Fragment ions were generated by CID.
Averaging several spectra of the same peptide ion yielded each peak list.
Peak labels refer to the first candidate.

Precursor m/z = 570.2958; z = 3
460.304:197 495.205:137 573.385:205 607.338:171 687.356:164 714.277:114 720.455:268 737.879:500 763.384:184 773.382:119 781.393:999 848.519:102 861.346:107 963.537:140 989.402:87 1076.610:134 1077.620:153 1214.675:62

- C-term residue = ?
  That is lysine (K).

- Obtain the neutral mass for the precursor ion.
  That works out to 1707.866 Da: (m/z − 1.00728) × 3.

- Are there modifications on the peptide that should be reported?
  Yes. To report: carbamidomethylation on C4.

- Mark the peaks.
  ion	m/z
y(4)	460.30
y(5) +L	573.39
y(6) +F	720.46
y(7) +Q	848.52
y(8) +D	963.54
y(9) +L	1076.61
y(10)^2 +H	607.34
y(11)^2 +C[+57.0215]	687.36
y(12)^2 +T	737.88
y(13)^2 +S	781.39
b(7)	861.35
b(8) +Q	989.40
b(8)^2	495.21
y(9)+i	1077.62

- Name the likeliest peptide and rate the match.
  FSTC[+57.0215]HLDQFLSILK (near certain, 99%)

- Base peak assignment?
  mz=781.393; ion=y(13)^2; description=the last 13 residues (STCHLDQFLSILK), charge 2+

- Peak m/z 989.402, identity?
  The peak at m/z 989.402 is b(8): the first 8 residues (FSTCHLDQ), charge 1+.

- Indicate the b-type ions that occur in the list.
  b7 and b8.